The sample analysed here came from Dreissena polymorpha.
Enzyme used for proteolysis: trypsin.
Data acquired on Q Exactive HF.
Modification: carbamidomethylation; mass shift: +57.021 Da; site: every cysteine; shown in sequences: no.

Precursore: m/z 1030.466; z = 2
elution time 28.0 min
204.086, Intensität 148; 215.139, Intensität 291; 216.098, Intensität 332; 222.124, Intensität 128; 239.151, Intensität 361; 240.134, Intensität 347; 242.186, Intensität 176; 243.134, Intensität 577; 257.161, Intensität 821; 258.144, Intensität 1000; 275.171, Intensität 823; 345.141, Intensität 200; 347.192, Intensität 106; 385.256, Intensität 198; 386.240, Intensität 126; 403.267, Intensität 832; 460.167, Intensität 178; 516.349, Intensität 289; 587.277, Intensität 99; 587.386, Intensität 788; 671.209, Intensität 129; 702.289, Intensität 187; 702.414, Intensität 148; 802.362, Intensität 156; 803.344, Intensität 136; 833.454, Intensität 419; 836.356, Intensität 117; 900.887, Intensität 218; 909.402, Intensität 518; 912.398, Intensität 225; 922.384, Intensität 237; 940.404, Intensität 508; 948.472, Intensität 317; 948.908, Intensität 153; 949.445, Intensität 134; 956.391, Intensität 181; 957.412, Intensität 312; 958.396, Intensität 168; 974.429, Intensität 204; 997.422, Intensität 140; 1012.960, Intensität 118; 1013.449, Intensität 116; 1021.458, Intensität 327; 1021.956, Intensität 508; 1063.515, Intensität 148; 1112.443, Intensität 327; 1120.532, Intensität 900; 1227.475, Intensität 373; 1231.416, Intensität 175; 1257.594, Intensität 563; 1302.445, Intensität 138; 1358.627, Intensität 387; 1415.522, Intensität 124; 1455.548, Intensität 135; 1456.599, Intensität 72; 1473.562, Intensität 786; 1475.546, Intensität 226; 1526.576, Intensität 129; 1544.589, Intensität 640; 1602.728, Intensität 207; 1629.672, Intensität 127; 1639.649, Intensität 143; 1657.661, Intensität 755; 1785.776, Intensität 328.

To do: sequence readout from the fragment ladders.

The precursor ion at m/z 1030.466 carries charge 2+, so its neutral mass is 2058.917 Da.

y ladder as read from the C-terminus, with water plus a proton (19.018) as the base:
y2 275.171: +256.153 = perhaps K + Q (order unknown)
y3 403.267: +128.096 = K
y4 516.349: +113.082 = L/I
y5 587.386: +71.037 = A
y6 702.414: +115.028 = D
y7 833.454: +131.040 = M
y8 948.472: +115.018 = D
y9 1063.515: +115.043 = D
y10 1120.532: +57.017 = G
y11 1257.594: +137.062 = H
y12 1358.627: +101.033 = T
Delta (MH+ - last y): 701.30 = a gap that this step does not resolve

From a start of one proton (1.007), the b ions read from the N-terminal end:
b2 243.134: +242.127 = perhaps E + L/I, or K + N (order unknown)
b 587.277: +344.143 = a gap that this step does not resolve
b 702.289: +115.012 = D
b 803.344: +101.055 = T
b 940.404: +137.060 = H
b 997.422: +57.018 = G
b 1112.443: +115.021 = D
b 1227.475: +115.032 = D
b 1473.562: +246.087 = perhaps D + M, or M(+15.99) + V (order unknown)
b 1544.589: +71.027 = A
b 1657.661: +113.072 = L/I
b 1785.776: +128.115 = K
Step from the final b ion to the whole peptide (MH+ - H2O): 256.14 = perhaps K + Q (order unknown)

Together the steps give {242.127}{344.143}DTHGDDMDALK{256.153}, with each open stretch written as its mass. Mass does not tell L from I, so L stands for either.

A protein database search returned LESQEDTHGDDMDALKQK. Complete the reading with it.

LE accounts for the 242.127 gap (calc. 242.127).
SQE accounts for the 344.143 gap (calc. 344.133).
QK accounts for the 256.153 gap (calc. 256.154).
Calculated mass 2058.916 Da; observed 2058.917 Da.

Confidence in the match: near certain
Fragment annotation:
mz,ion
258.144,y2-17
1120.532,y10
403.267,y3
275.171,y2
257.161,y2-18
587.386,y5
1473.562,b13
1657.661,b15
1544.589,b14
243.134,b2
1257.594,y11
909.402,y16^2
940.404,b8
1021.956,prec-17^2
833.454,y7
1358.627,y12
1227.475,b11
216.098,SQ internal
1785.776,b16
1112.443,b10
1021.458,prec-18^2
948.472,y8
957.412,b17^2
215.139,a2
516.349,y4
922.384,b8-18
900.887,y16-17^2
1602.728,y14
345.141,ESQ internal
385.256,y3-18
702.289,b6
460.167,SQED internal
242.186,LK internal
948.908,b17-17^2
702.414,y6
1063.515,y9
1639.649,b15-18
997.422,b9
803.344,b7
1455.548,b13-18
1526.576,b14-18
1629.672,a15
386.240,y3-17
587.277,b5